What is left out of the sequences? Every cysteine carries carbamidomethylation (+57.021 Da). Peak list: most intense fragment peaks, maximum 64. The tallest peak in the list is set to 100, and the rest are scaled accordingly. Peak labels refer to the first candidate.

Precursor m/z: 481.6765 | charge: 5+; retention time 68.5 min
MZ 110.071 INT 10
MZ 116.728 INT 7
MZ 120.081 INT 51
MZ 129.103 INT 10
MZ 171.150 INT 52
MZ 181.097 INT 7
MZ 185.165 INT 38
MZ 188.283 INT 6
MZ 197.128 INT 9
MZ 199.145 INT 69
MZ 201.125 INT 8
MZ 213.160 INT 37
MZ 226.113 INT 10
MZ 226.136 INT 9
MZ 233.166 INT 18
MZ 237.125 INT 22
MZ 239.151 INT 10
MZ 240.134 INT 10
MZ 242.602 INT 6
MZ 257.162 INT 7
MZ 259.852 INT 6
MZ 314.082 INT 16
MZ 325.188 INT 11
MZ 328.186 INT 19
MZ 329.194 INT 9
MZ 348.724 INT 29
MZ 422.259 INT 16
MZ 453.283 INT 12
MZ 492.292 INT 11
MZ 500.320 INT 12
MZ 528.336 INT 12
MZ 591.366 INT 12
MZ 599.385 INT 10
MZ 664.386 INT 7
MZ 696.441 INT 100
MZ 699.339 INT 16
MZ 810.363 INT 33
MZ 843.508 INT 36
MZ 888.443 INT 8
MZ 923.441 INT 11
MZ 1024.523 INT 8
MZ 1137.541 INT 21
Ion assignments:
120.081 immonium F
129.103 y1-H2O
171.150 a2
185.165 int(LV-CO)
197.128 int(PV)
199.145 b2
213.160 int(LV)
257.162 int(QK)
325.188 int(PVQ)
328.186 b3
348.724 y6++
422.259 y7++
453.283 int(PVQK)
500.320 y4
528.336 y9++
599.385 y5
696.441 y6
843.508 y7
1137.541 b10
Best candidate: VVEPPEKDDQLVVLFPVQKPK
P(correct): 90%
Chemical formula: C112H182N26O32
Monoisotopic mass: 2403.3413 Da
Mass error: +2.0 ppm
Matched intensity: 68%
Bond coverage: 8 of 20
From protein: Proline-rich acidic protein 1 (PRAP1, Q96NZ9)
Protein positions: 49-69
Neutral mass: 2403.346 Da

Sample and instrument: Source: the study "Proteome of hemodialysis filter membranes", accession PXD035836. Material from Homo sapiens was analysed. The proteins underwent trypsin digestion. Dissociation method: HCD.